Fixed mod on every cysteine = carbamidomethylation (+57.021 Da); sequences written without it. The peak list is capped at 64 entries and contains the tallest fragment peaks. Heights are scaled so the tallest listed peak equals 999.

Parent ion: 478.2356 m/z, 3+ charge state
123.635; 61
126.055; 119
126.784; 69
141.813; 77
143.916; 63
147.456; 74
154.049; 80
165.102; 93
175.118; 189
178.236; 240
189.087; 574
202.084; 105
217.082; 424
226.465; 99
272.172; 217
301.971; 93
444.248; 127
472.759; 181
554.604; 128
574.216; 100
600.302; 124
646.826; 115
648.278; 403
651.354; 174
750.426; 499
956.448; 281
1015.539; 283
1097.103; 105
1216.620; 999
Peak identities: 175.12: y(1), 189.09: a(2), 202.08: int SN, 217.08: b(2), 272.17: y(2), 444.25: y(7)^2, 472.76: y(8)^2, 600.30: y(11)-NH3^2, 651.35: y(5), 750.43: y(6), 1015.54: y(9), 1216.62: y(11)
Sequence: SESNAGHVELHPR (confident)
Modifications: none
Monoisotopic mass: 1431.6855 Da
Error: -0.4 ppm
Matched intensity: 64%
Cleavages seen: 8 of 12
From protein: Ankyrin repeat domain-containing protein 11 isoform X1 (LOC113494010, A0A7E5VHW3)
Taxon: Trichoplusia ni
Neutral mass: 1431.685 Da
Stretches of unproven order: S1-E2, S3-N4, E9-H11

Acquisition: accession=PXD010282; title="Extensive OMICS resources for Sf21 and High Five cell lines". Organisms in this study: Spodoptera frugiperda and Trichoplusia ni. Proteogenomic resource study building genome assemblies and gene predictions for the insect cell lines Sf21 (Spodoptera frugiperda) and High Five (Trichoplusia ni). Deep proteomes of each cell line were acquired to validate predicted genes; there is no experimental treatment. Sample details: strain: High Five; material: cells; extract: tryptic peptides, high pH reversed-phase prefractionated; method: MaxQuant Andromeda peak list, HCD FTMS. Digestion protease: trypsin. Fragment m/z values are singly charged equivalents where a charge could be assigned, and as recorded otherwise.